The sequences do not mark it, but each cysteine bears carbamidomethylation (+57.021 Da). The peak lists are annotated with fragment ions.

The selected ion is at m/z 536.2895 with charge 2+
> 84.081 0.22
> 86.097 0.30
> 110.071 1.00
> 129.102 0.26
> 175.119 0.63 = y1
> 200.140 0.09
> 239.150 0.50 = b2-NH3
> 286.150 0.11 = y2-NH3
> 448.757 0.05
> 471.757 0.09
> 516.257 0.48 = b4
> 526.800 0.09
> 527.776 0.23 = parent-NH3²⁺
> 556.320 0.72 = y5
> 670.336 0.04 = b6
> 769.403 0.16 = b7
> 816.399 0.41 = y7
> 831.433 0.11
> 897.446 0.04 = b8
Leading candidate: VRMEPGVQR
Chance of being right: 0.99
Chemical formula: C44H78N16O13S
Theoretical neutral mass: 1070.5655 Da
Error: -1.0 ppm
Bond coverage: 5 of 8
Source protein: Lipoprotein (PP_1238, Q88NH1)
Residues: 173-181
Species: Pseudomonas putida
Measured neutral mass: 1070.564 Da

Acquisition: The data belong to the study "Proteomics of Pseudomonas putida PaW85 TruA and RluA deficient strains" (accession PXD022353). Material from Pseudomonas putida KT2440 was analysed. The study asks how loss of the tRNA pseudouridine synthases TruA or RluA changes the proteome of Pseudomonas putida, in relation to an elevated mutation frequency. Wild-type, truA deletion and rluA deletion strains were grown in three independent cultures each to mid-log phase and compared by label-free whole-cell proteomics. The digest was prepared with trypsin. The peptides were measured on LTQ Orbitrap XL.